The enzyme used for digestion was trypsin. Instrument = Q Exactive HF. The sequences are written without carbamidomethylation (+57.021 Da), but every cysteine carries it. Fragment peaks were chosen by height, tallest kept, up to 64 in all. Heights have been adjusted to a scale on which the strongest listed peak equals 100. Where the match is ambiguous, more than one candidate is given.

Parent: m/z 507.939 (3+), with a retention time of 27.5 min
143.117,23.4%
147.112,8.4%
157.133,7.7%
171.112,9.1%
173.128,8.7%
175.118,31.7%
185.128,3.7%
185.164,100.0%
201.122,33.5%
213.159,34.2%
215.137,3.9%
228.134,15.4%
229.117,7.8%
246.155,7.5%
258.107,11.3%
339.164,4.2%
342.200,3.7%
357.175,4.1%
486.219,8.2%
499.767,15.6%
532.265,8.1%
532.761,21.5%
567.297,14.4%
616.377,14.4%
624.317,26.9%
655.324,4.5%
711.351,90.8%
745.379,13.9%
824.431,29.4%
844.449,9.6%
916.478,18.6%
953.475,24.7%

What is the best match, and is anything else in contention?
  LVEVQEISGPSHAR	99%

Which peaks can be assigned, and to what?
173.128 (internal IS-CO), 175.118 (y1), 185.164 (a2), 201.122 (internal IS), 213.159 (b2), 228.134 (internal VQ), 229.117 (internal VE), 246.155 (y2), 258.107 (internal QE), 339.164 (internal EVQ-H2O), 342.200 (b3), 357.175 (internal EVQ), 486.219 (internal EVQE), 532.265 (y10-H2O(2+)), 532.761 (y10-NH3(2+)), 567.297 (y5), 624.317 (y6), 655.324 (y12(2+)), 711.351 (y7), 824.431 (y8), 953.475 (y9)

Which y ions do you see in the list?
y1, y2, y5, y6, y7, y8, y9 and y12.

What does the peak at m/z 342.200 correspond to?
m/z 342.200 is identified as b3, representing the first 3 residues (LVE), charge 1+.

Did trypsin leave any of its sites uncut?
No, none.

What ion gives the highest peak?
mz=185.164; ion=a2; description=the first 2 residues (LV), charge 1+, minus CO